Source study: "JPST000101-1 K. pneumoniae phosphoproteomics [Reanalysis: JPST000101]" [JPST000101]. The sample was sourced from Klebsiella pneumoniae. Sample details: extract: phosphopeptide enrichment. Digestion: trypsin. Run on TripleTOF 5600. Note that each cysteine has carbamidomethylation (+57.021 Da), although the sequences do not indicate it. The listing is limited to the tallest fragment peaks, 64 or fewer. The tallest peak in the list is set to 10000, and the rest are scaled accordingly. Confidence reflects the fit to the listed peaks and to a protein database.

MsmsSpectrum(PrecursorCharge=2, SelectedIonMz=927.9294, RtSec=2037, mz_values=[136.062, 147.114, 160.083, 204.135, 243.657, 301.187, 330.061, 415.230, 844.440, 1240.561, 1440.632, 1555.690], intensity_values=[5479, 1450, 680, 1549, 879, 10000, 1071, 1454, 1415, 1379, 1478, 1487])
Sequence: LAMVLT(ph)GPEPAAAT(ph)APGK
Estimated probability: 0.60
Neutral mass: 1853.844 Da
Peak identities:
| m/z | ion |
|---|---|
| 147.114 | y1 |
| 204.135 | y2 |
| 301.187 | y3 |
| 1440.632 | y14 |
| 415.230 | b4 |